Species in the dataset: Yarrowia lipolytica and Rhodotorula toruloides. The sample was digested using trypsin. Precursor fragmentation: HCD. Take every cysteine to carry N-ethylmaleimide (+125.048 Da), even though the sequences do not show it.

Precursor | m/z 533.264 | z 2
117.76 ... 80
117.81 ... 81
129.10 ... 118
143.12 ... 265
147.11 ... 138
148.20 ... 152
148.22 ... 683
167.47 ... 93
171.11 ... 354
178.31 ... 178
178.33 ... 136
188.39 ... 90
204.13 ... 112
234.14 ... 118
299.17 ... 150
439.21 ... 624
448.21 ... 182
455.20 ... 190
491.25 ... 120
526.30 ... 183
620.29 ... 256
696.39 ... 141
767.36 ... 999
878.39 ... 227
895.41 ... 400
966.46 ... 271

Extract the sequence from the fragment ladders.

With m/z 533.264 and charge 2+, the precursor has a neutral mass of 1064.513 Da.

Here is the y series, read from the C-terminus and starting from water plus a proton (19.018):
y1 147.11: +128.09 = K
y2 234.14: +87.03 = S
y4 491.25: +257.11 = a gap that may be A + W, or E + Q (this step gives no order)
y5 620.29: +129.04 = E
y6 767.36: +147.07 = F
y7 895.41: +128.05 = Q
y8 966.46: +71.05 = A
The gap from the last y ion to the whole peptide (MH+) is 99.06, which corresponds to V

Reading the b ions from the N-terminus, with a proton (1.007) as the start:
b2 171.11: +170.10 = a gap that may be A + V, or G + L/I (this step gives no order)
b3 299.17: +128.06 = Q

Putting the steps together: VAQFE<gap 257.11>SK. This is not a full sequence.

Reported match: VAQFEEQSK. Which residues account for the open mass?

257.11 Da is EQ, whose residues add up to 257.101.
Peptide mass: 1064.514 Da (calculated).

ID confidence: very high
Peak annotations:
| m/z | ion |
|---|---|
| 147.11 | y1 |
| 234.14 | y2 |
| 491.25 | y4 |
| 620.29 | y5 |
| 767.36 | y6 |
| 895.41 | y7 |
| 448.21 | y7^2 |
| 966.46 | y8 |
| 171.11 | b2 |
| 299.17 | b3 |
| 129.10 | y1-18 |
| 878.39 | y7-17 |
| 439.21 | y7-18^2 |
| 143.12 | a2 |